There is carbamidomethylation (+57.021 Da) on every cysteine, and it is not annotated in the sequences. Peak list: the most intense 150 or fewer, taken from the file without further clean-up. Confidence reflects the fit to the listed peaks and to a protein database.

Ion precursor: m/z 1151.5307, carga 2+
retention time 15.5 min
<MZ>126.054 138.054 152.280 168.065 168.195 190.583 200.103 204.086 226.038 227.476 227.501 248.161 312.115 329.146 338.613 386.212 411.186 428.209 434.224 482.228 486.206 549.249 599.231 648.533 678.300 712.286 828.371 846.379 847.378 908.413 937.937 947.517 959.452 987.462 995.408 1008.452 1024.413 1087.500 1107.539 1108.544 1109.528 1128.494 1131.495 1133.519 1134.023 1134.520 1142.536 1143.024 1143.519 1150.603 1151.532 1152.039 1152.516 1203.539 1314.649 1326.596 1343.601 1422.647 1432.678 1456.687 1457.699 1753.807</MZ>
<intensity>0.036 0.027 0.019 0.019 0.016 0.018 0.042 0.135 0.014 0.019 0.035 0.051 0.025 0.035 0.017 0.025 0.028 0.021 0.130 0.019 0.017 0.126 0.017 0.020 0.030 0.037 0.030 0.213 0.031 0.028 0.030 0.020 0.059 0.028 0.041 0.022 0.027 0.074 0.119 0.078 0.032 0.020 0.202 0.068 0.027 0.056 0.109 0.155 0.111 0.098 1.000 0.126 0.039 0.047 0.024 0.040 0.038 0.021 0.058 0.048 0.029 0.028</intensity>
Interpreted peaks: 248.161 -> y2 +TK; 434.224 -> y4 +GE; 549.249 -> y5 +N(+0.98); 678.300 -> y6 +E; 846.379 -> y8 +PA; 959.452 -> y9 +L; 1203.539 -> y11 +ED; 1432.678 -> y13 +TK; 937.937 -> y17++; 987.462 -> y18++ +V; 1087.500 -> y20++ +AE; 200.103 -> b2 +QA; 329.146 -> b3 +E; 428.209 -> b4 +V; 1343.601 -> b12; 1456.687 -> b13 +L; 1753.807 -> b16 +PAE; 828.371 -> y8-H2O; 312.115 -> b3-NH3; 411.186 -> b4-NH3; 482.228 -> b5-NH3; 1326.596 -> b12-NH3; 1142.536 -> precursor-H2O++; 1151.532 -> precursor++; 599.231 -> PAEN(+0.98)GE internal; 847.378 -> y8 isotope; 1152.039 -> precursor++ isotope; 1457.699 -> b13 isotope
Top hit: QAEVANQETKEDLPAEN(+0.98)GETK (99%)
Mods: deamidation on N17
Calculated monoisotopic mass: 2301.0608 Da
Matched intensity: 60%
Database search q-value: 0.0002
Protein: Non-histone chromosomal protein HMG-14 (HMGN1, P02316)
Neutral mass: 2301.047 Da
Order taken from the database: A5-E8, T9-K10, E11-D12, P14-A15, G18-E19, T20-K21

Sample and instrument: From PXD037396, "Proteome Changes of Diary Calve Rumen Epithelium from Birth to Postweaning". Source species: Bos taurus. Sample details: strain: Holstein; material: rumen epithelium. Protease used: trypsin. The instrument in this experiment was Q Exactive HF; ions were fragmented by HCD.